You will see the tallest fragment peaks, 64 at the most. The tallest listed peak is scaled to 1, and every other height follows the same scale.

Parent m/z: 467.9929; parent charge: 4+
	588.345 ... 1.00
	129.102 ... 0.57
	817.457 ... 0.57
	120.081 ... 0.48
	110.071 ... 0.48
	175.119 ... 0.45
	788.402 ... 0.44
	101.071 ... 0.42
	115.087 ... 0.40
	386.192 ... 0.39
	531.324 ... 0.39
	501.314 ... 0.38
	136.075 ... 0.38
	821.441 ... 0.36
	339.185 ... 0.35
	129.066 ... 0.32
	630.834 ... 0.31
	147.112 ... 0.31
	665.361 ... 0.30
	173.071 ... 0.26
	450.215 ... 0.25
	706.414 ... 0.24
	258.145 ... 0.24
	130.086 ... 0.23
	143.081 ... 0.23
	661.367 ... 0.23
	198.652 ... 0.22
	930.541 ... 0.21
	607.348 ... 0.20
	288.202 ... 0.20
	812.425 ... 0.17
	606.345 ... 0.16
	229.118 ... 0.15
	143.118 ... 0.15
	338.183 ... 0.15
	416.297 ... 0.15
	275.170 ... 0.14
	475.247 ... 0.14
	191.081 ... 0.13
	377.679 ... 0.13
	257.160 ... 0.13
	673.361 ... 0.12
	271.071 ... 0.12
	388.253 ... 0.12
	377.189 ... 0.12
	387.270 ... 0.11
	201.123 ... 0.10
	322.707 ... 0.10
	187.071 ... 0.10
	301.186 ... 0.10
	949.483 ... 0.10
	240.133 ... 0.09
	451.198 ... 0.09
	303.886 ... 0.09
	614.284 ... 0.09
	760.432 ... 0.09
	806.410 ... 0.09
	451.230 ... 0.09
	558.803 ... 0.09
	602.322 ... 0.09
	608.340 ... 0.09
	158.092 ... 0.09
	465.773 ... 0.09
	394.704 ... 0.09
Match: KKALSNMM(ox)HFGGYIQK (prob. 0.50) or KKALSNM(ox)MHFGGYIQK (prob. 0.45)
The site of the modification is ambiguous.
Assignments, taking the likeliest candidate: 147.112 -> y1, 275.170 -> y2, 388.253 -> y3, 608.340 -> y5, 665.361 -> y6, 812.425 -> y7, 949.483 -> y8, 475.247 -> y8 2+, 614.284 -> y10 2+, 129.102 -> b2 2+, 130.086 -> y1-NH3, 257.160 -> y2-H2O, 258.145 -> y2-NH3, 101.071 -> Imm-Q, 110.071 -> Imm-H, 120.081 -> Imm-F, 136.075 -> Imm-Y
Apparently also in the isolation window: AAGSGELGVTMKGPK (3+), giving 143.081 -> b2, 301.186 -> y3, 661.367 -> y6, 760.432 -> y7, 817.457 -> y8, 930.541 -> y9

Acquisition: The sample was prepared from Homo sapiens. The sample: material: right atrium biopsy; clinical group: mitral valve regurgitation; fraction: 8. The digestion used trypsin. MS2 spectra: HCD, acquired on Q Exactive.